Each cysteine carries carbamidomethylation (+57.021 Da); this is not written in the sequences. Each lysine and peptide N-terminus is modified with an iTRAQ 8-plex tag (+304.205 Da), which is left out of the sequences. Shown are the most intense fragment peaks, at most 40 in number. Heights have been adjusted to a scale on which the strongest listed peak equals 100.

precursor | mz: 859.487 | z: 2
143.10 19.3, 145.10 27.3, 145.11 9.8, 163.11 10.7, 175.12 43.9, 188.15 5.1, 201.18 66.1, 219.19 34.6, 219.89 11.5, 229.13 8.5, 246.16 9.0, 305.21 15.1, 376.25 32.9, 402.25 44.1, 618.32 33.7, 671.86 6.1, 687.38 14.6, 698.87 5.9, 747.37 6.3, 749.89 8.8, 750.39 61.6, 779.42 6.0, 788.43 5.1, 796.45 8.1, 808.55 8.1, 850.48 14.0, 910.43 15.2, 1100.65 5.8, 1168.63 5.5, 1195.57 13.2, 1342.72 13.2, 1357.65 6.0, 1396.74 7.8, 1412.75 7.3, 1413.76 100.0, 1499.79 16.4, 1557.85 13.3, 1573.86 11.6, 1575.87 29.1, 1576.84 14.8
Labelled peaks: 175.12 [y1], 246.16 [y2], 402.25 [y4], 618.32 [y6], 910.43 [y8], 1342.72 [y9], 671.86 [y9^2], 376.25 [b1], 808.55 [b2], 1100.65 [b4], 687.38 [b7^2], 229.13 [y2-17], 850.48 [p-18^2]
Candidate: AKYESEGVAR [99%]
Modifications: only the fixed ones
Chemical formula: C61[13C]14H124N20[15N]2O23
Calculated mass: 1716.9620 Da
Explained intensity: 32%
Bond coverage: 7 of 9
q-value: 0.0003
Precursor neutral mass: 1716.959 Da

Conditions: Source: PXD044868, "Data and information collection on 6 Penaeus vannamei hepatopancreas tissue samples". Organism of origin: Penaeus vannamei. Experimental condition: material: hepatopancreas; treatment: white spot syndrome virus infection; time: 12 h post infection. Enzyme: trypsin. The measurements were made on Q Exactive HF.